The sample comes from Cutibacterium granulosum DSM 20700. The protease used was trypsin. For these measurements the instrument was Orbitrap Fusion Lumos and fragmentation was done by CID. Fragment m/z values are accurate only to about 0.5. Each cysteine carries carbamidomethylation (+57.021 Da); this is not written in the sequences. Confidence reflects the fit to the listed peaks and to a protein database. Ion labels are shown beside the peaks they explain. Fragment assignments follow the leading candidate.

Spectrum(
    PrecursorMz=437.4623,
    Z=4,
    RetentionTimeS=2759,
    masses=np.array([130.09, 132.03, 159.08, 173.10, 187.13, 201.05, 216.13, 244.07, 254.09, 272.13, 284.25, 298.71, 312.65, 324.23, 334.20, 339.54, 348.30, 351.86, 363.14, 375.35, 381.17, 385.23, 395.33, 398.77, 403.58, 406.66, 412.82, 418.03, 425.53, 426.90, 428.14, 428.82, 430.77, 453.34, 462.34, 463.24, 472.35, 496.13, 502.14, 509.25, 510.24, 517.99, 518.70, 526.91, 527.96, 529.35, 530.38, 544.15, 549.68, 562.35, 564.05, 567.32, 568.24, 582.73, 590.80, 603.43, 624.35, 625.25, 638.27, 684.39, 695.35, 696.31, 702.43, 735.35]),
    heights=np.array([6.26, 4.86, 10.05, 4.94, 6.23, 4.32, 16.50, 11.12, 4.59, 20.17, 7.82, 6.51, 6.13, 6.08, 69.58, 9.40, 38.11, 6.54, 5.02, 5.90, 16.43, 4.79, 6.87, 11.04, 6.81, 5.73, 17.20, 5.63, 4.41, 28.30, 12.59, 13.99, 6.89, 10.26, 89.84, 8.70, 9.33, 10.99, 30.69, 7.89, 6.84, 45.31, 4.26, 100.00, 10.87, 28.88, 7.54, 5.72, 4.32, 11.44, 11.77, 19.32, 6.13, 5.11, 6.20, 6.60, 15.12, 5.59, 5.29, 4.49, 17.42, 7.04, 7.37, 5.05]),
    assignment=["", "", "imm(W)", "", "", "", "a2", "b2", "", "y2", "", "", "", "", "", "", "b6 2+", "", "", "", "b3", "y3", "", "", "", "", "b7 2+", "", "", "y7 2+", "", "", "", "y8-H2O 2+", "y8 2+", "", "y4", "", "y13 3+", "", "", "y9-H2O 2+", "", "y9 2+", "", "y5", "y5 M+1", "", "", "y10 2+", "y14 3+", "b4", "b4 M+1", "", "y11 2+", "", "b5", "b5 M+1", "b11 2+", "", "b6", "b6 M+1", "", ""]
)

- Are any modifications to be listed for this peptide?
  No.

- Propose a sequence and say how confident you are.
  GWHWGAEAWHGSLPR, 99%

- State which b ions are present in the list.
  b2, b3, b4, b5, b6, b7 and b11.

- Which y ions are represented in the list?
  y2, y3, y4, y5, y7, y8, y9, y10, y11, y13 and y14.